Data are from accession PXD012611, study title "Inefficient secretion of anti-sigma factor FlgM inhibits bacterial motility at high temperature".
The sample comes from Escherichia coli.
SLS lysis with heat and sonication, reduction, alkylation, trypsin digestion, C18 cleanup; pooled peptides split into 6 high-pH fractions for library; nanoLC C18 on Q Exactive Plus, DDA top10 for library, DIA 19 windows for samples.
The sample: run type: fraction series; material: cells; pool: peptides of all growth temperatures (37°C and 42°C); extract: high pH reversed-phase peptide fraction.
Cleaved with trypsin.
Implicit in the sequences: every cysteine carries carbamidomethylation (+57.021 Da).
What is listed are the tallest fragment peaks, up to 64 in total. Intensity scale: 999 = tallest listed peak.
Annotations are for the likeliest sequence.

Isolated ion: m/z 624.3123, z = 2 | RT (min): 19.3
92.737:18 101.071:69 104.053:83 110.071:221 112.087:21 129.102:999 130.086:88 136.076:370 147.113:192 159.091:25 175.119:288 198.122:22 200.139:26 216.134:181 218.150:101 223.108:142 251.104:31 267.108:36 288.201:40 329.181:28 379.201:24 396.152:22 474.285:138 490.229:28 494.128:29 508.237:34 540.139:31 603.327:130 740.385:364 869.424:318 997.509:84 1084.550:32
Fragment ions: 136.08: imm Y, 740.39: y5, 869.42: y6, 175.12: y1, 110.07: imm H, 216.13: SK internal, 223.11: a2, 474.29: y3, 603.33: y4, 997.51: y7, 288.20: y2, 267.11: EH internal, 508.24: b4, 1084.55: y8, 251.10: b2, 490.23: b4-H2O, 159.09: imm W, 379.20: b3, 198.12: SK-H2O internal, 396.15: EHE internal, 112.09: imm R-NH3
Proposed peptide: YSKEHEWLR (very strong, 99%)
Molecular formula: C57H82N16O16
Precursor mass error: +0.5 ppm
Backbone bonds with an ion: 8 of 8
Protein's organism: Escherichia coli
Precursor neutral mass: 1246.610 Da